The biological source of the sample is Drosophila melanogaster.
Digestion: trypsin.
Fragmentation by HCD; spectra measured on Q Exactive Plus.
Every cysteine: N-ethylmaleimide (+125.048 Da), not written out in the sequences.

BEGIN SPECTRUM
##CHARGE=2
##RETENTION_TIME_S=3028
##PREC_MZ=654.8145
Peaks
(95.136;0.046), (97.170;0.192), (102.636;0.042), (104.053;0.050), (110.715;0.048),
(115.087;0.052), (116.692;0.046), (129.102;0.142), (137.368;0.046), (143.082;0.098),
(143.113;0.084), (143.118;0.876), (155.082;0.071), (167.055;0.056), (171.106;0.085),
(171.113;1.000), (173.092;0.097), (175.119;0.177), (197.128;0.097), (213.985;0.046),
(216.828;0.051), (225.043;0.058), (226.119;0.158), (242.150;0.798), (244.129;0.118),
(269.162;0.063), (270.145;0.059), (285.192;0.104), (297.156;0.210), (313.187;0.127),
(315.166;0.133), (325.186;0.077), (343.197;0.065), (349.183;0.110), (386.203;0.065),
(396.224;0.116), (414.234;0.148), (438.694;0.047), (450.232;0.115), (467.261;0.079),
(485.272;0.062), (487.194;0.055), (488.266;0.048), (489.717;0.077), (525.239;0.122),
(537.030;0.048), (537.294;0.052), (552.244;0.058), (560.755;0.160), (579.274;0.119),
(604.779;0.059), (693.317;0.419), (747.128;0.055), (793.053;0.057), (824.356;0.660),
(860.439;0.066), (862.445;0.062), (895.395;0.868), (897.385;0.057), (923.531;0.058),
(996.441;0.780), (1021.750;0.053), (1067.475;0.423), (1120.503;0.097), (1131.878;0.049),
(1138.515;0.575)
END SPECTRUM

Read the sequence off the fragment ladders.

A neutral mass of 1307.614 Da follows from the precursor at m/z 654.8145 with charge 2+.

Reading the y ions from the C-terminus, with water plus a proton (19.018) as the start:
y1 175.119: +156.101 = R
y3 349.183: +174.064 = tentatively S + S
y4 450.232: +101.049 = T
y5 579.274: +129.042 = E
y6 693.317: +114.043 = N
y7 824.356: +131.039 = M
y8 895.395: +71.039 = A
y9 996.441: +101.046 = T
y10 1067.475: +71.034 = A
y11 1138.515: +71.040 = A
Last y ion to MH+: 170.11 = possibly A + V, or G + L/I

Starting from a proton (1.007), the b series reads from the N-terminus:
b2 171.113: +170.106 = possibly A + V, or G + L/I
b3 242.150: +71.037 = A
b4 313.187: +71.037 = A
b5 414.234: +101.047 = T
b6 485.272: +71.038 = A

These singly charged ions give only part of the sequence: [170.106 Da]AATAMNET[174.064 Da]R.

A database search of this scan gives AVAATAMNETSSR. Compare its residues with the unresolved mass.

170.106 = AV (calculated 170.106)
174.064 = SS (calculated 174.064)
Total: 1307.614 Da calculated, 1307.614 Da from the precursor.

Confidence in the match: almost certain
Annotated peaks:
- 175.12: y1
- 349.18: y3
- 450.23: y4
- 579.27: y5
- 693.32: y6
- 824.36: y7
- 895.40: y8
- 996.44: y9
- 1067.48: y10
- 1138.52: y11
- 171.11: b2
- 242.15: b3
- 313.19: b4
- 414.23: b5
- 485.27: b6
- 489.72: y9-18^2
- 525.24: y10-18^2
- 1120.50: y11-18
- 560.76: y11-18^2
- 396.22: b5-18
- 467.26: b6-18
- 143.12: a2
- 285.19: a4
- 115.09: int AA-28
- 143.08: int AA
- 155.08: int AT-18
- 173.09: int AT
- 226.12: int AAT-18
- 244.13: int AAT
- 315.17: int AATA
- 343.20: int VAAT
- 104.05: M immonium